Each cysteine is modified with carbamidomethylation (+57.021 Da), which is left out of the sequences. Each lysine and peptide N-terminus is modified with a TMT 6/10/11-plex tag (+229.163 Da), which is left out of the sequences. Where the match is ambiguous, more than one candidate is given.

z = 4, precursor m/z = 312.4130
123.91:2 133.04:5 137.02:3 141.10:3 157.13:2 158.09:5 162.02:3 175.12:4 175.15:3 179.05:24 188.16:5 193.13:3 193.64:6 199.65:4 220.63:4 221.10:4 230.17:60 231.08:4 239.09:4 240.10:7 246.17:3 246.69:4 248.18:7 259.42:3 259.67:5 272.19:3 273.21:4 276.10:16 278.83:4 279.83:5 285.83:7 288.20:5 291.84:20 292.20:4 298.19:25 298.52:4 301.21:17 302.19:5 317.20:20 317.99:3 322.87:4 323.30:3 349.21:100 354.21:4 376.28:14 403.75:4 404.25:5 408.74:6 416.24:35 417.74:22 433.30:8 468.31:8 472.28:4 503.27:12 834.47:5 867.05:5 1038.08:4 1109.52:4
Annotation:
179.05  y1 +C
276.10  y2 +P
193.64  b1^2 +R
349.21  b4^2 +VPD
834.47  b5 +H
417.74  b5^2
278.83  b5^3
468.31  b2-NH3
408.74  b5-H2O^2
133.04  imm(C(cam))
230.17  intact tag
Interpretation: RVPDHHPC (prob. 95%)
Modified residues: only the fixed ones
Error: -0.9 ppm
Matched intensity: 45%
Bonds covered: 5 of 7
From protein: T-complex protein 1 subunit beta (CCT2, P78371)
Protein positions: 528-535
Taxon: Homo sapiens
Observed mass: 1245.623 Da

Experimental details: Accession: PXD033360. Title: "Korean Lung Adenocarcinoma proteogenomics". Sample species: Homo sapiens. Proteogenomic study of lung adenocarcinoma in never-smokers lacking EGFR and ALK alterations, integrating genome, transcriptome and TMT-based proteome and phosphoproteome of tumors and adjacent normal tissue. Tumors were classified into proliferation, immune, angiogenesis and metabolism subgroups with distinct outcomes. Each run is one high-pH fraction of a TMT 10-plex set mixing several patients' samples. Experimental condition: material: lung tissue; clinical group: never-smoker lung adenocarcinoma without EGFR or ALK alteration; extract: tryptic peptides, high-pH reversed-phase fraction, global proteome; fraction: 23. Digestion of the proteins employed trypsin. Peptides were fragmented with HCD and the spectra were recorded on Q Exactive.